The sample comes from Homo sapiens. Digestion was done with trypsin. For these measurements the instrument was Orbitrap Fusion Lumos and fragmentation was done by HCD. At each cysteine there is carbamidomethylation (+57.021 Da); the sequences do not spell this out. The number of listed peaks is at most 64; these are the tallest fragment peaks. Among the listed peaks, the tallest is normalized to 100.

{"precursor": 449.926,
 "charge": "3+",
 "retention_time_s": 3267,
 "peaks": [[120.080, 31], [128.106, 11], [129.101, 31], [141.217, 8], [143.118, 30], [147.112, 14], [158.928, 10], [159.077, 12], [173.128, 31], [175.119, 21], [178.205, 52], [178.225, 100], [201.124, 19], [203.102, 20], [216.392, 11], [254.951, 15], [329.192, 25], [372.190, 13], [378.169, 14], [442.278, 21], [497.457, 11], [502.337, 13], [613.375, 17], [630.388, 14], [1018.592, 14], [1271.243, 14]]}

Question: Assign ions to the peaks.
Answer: y1 (147.112), y3 (502.337), y4 (630.388), y7 (1018.592), b2 (201.124), y1-H2O (129.101), y4-NH3 (613.375), a2 (173.128), imm F (120.080)

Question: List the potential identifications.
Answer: VTEFLQQK[GG]LK 99%